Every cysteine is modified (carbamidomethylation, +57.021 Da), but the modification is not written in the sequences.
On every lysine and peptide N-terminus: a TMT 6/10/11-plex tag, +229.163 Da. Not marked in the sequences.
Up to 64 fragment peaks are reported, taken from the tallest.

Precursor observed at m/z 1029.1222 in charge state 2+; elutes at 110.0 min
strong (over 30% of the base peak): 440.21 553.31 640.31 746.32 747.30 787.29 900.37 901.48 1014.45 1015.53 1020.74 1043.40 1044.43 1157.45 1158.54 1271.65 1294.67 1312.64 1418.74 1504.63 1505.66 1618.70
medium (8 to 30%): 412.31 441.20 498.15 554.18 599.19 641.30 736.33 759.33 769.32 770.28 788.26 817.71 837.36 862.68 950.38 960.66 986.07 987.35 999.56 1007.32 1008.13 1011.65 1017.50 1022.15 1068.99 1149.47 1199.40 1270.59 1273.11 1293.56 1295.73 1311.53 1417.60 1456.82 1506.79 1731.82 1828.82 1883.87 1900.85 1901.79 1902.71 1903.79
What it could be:
1) PLLSFINPSIPITFLR, 0.90
Modified residues: only the fixed ones | Formula: C97[13C]4H162N21[15N]O23 | Theoretical neutral mass: 2056.2288 Da | Cleavages seen: 7 of 15 | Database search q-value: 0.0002 | From protein: Importin subunit alpha-4 (Kpna3, O35344) | Location: 203-218
Ion assignments:
- y_6, 746.32
- p-NH3^2, 1020.74
- b_7, 1014.45
- b_6, 900.37
- y_9, 1043.40
- y_6 isotope, 747.30
- y_10, 1157.45
- b_3, 553.31
- b_5, 787.29
- b_4, 640.31
- b_2, 440.21
- y_13, 1504.63
- b_10, 1311.53
- y_11, 1270.59
- b_3 isotope, 554.18
- b_10-H2O, 1293.56
- b_5-H2O, 769.32
- b_4 isotope, 641.30
- y_12, 1417.60
- a_5, 759.33
- b_2 isotope, 441.20

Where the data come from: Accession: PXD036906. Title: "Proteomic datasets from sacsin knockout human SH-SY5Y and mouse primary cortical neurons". Sample: Mus musculus. Protease for the digest: trypsin. Note that fragmentation was by CID. The fragment scans are low resolution (about ±0.5 m/z).